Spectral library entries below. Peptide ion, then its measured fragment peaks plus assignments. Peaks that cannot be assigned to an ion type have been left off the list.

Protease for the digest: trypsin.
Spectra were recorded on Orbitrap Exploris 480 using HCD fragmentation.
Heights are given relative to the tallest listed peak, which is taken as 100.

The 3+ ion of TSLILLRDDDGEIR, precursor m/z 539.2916
102.055 51 Imm-E
161.092 63 a2
171.076 16 b2-H2O
175.119 50 y1
189.086 53 b2
284.161 38 b3-H2O
288.203 45 y2
302.098 13 internal DGE
302.172 17 b3
474.267 27 y4
544.771 24 y9²⁺
589.297 10 y5
601.311 99 y10²⁺
657.852 100 y11²⁺
714.396 82 y12²⁺
757.912 40 y13²⁺
Confidence: confident, 99%

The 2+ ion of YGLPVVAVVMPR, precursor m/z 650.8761
136.076 17 Imm-Y
175.120 7 y1
221.092 33 b2
268.167 6 internal GLP
272.171 8 y2
296.196 21 internal PVV
310.212 3 internal LPV
334.177 7 b3
367.234 17 internal GLPV
403.214 10 y3
466.304 7 internal PVVAV
484.292 23 y9²⁺
502.284 25 y4
601.349 30 y5
672.386 65 y6
771.455 82 y7
870.535 18 y8
967.576 100 y9
1137.687 4 y11
Confidence: confident, 99%

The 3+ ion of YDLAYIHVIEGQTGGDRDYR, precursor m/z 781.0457
102.055 12 Imm-E
110.071 10 Imm-H
136.075 43 Imm-Y
175.119 25 y1
216.097 10 internal TGG
251.102 10 a2
279.097 29 b2
300.155 8 internal DLA
338.182 100 y2
374.167 15 b3-H2O
392.181 34 b3
463.220 23 b4
598.285 13 a5
626.284 10 b5
627.287 13 y11²⁺
683.818 19 y12²⁺
733.355 20 y13²⁺
775.365 20 precursor-NH3³⁺
801.882 62 y14²⁺
858.436 32 y15²⁺
876.427 10 b7
939.954 37 y16²⁺
975.480 34 b8
1002.483 22 b18²⁺
1032.020 9 y18²⁺
1032.526 15 y18²⁺ isotope
1080.532 9 y19-H2O²⁺
1199.605 37 b10-H2O
1200.609 54 b10-H2O isotope
Confidence: confident, 99%

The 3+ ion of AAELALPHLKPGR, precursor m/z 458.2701
102.055 22 Imm-E
110.071 9 Imm-H
115.087 83 a2
143.081 80 b2
175.119 32 y1
272.123 33 b3
329.192 21 y3
354.218 21 y6²⁺
385.208 6 b4
402.745 100 y7²⁺
494.805 35 y9²⁺
551.348 41 y10²⁺
570.372 21 y5
606.863 13 y11-H2O²⁺
615.869 28 y11²⁺
651.387 8 y12²⁺
707.434 10 y6
804.483 56 y7
988.612 4 y9
Confidence: fairly confident, 90%